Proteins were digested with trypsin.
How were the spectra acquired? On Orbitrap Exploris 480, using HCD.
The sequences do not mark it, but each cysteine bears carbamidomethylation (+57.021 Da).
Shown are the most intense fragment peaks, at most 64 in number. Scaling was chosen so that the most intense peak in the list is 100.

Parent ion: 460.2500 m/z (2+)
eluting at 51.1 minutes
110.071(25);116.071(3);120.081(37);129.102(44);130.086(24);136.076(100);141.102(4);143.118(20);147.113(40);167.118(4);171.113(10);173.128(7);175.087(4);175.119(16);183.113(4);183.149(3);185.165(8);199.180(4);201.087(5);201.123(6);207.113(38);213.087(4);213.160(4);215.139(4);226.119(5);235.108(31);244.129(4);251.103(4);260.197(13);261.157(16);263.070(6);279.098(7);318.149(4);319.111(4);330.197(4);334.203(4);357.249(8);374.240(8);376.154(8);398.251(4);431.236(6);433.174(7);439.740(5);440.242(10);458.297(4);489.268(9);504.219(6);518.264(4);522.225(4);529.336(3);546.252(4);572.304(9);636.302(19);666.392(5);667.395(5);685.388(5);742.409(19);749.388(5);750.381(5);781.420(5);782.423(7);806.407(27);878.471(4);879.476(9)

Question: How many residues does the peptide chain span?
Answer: 8 residues long.

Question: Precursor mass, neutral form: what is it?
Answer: 918.485 Da, calculated as (m/z − 1.00728) × 2.

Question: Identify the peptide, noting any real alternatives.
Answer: LGIM(ox)DINK
Estimated confidence: almost certain, 99%

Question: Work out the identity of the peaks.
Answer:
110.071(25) unassigned;116.071(3) unassigned;120.081(37) unassigned;129.102(44) y1-18;130.086(24) y1-17;136.076(100) unassigned;141.102(4) unassigned;143.118(20) a2;147.113(40) y1;167.118(4) unassigned;171.113(10) b2;173.128(7) unassigned;175.087(4) unassigned;175.119(16) unassigned;183.113(4) unassigned;183.149(3) unassigned;185.165(8) unassigned;199.180(4) unassigned;201.087(5) unassigned;201.123(6) unassigned;207.113(38) unassigned;213.087(4) unassigned;213.160(4) unassigned;215.139(4) unassigned;226.119(5) unassigned;235.108(31) unassigned;244.129(4) y2-17;251.103(4) unassigned;260.197(13) unassigned;261.157(16) y2;263.070(6) unassigned;279.098(7) unassigned;318.149(4) GIM(ox) internal;319.111(4) unassigned;330.197(4) unassigned;334.203(4) unassigned;357.249(8) unassigned;374.240(8) y3;376.154(8) IM(ox)D internal;398.251(4) unassigned;431.236(6) b4;433.174(7) GIM(ox)D internal;439.740(5) unassigned;440.242(10) unassigned;458.297(4) unassigned;489.268(9) y4;504.219(6) unassigned;518.264(4) unassigned;522.225(4) unassigned;529.336(3) unassigned;546.252(4) unassigned;572.304(9) y5-64;636.302(19) y5;666.392(5) unassigned;667.395(5) unassigned;685.388(5) y6-64;742.409(19) y7-64;749.388(5) y6;750.381(5) unassigned;781.420(5) unassigned;782.423(7) unassigned;806.407(27) y7;878.471(4) unassigned;879.476(9) unassigned

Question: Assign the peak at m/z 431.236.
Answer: The peak at m/z 431.236 is the ion b4, which here means the first 4 residues (LGIM), charge 1+.